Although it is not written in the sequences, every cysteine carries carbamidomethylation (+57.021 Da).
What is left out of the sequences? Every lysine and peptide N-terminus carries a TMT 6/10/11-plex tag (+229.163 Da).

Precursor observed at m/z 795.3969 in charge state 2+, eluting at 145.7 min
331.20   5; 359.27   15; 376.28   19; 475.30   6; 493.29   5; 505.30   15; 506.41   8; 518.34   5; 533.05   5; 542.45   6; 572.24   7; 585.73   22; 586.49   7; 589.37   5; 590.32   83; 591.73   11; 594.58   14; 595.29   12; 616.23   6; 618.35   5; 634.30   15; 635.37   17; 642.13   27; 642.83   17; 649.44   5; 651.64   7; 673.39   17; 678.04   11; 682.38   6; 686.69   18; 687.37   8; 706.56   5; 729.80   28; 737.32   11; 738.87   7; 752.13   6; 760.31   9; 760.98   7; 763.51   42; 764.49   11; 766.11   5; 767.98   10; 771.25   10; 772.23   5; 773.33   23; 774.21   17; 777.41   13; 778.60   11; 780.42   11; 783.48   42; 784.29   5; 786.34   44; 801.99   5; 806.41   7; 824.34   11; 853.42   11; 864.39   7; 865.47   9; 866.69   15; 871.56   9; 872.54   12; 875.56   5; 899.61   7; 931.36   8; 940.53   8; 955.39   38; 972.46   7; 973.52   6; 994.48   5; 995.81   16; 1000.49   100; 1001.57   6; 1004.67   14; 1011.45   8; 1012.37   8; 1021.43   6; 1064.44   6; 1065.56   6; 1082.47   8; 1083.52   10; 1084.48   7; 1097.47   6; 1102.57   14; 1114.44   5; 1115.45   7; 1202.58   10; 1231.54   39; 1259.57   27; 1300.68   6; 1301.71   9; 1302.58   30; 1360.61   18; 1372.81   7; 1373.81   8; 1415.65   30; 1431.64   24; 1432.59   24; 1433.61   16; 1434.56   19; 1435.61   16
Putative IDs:
* TGSDFSMFEALR - 0.99
Molecular formula: C67[13C]4H109N16[15N]O22S; Calculated mass: 1588.7758 Da; Intensity explained: 37%; Backbone bonds with an ion: 11 of 11; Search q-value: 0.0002; Species: Homo sapiens; Order taken from the database: none
Ions assigned:
ion	m/z
y3	359.27
y5	635.37
y7	853.42
y8	1000.49
y9	1115.45
y10	1202.58
y11	1259.57
b1	331.20
b3	475.30
b4	590.32
b5	737.32
b6	824.34
b7	955.39
b8	1102.57
b9	1231.54
b10	1302.58
b11	1415.65
y5-NH3	618.35
y9-H2O	1097.47
b4-H2O	572.24
b6-H2O	806.41
parent-H2O++	786.34
y8 M+1	1001.57

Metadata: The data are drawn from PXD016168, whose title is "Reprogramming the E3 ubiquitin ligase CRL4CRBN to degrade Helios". The biological source of the sample is Homo sapiens. Conditions of this sample: run type: fraction series; strain: Jurkat; material: cells; health: T-cell acute lymphoblastic leukemia cell line; time: 4 hours; tmt channels: vehicle (DMSO) x3, ALV1 1 µM, ALV2 1 µM; fraction: 1. Protein digestion was performed with trypsin. Tandem mass spectra were obtained on Orbitrap Fusion Lumos by means of CID fragmentation. The fragment scans are low resolution (about ±0.5 m/z).